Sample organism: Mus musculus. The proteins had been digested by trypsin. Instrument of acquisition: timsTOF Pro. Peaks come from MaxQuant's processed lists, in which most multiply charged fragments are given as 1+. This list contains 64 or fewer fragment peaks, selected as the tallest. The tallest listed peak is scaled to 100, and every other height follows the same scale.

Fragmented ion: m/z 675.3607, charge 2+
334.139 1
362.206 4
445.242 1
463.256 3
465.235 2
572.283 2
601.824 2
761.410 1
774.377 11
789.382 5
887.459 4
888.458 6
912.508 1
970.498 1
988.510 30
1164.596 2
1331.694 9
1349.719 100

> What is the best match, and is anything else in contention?
1. FK[+86.0368]TITTAYYR 0.90

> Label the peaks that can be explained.
988.51,y8
774.38,y6
362.21,b2
887.46,y7
463.26,b3
601.82,y9²⁺
572.28,y4
970.50,y8-H2O
445.24,b3-H2O
761.41,b6-NH3